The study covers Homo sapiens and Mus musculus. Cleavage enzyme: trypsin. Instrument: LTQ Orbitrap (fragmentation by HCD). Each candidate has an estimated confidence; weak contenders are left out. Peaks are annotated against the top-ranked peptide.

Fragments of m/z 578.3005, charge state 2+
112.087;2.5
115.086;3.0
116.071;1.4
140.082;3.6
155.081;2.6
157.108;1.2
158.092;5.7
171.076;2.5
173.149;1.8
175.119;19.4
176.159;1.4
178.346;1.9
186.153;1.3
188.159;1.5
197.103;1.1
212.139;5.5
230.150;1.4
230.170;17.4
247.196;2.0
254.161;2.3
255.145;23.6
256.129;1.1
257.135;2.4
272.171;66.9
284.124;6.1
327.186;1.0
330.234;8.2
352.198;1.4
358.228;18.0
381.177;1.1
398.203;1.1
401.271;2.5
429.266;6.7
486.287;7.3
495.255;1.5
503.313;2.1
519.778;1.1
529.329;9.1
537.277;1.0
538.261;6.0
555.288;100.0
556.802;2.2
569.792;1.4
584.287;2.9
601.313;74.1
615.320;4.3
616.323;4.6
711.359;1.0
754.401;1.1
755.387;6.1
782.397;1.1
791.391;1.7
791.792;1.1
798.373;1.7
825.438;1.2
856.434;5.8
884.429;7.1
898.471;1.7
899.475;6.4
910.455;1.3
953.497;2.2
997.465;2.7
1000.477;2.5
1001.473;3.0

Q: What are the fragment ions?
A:
175.119	y1 +R
272.171	y2 +P
555.288	y5 +PGE
798.373	y8 +AGD
358.228	b1 +[TMT6plex]-Q
429.266	b2 +A
486.287	b3 +G
601.313	b4 +D
755.387	b6 +PG
884.429	b7 +E
157.108	y1-18
158.092	y1-17
254.161	y2-18
255.145	y2-17
537.277	y5-18
538.261	y5-17
584.287	b4-17
330.234	a1
401.271	a2
856.434	a7
569.792	precursor-17^2
155.081	int(PG)
284.124	int(PGE)
381.177	int(PGEP)
112.087	immonium R-17
230.170	whole tag

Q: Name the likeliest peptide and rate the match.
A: [TMT6plex]-QAGDPGEPR 0.99

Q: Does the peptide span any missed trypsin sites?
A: Zero missed sites.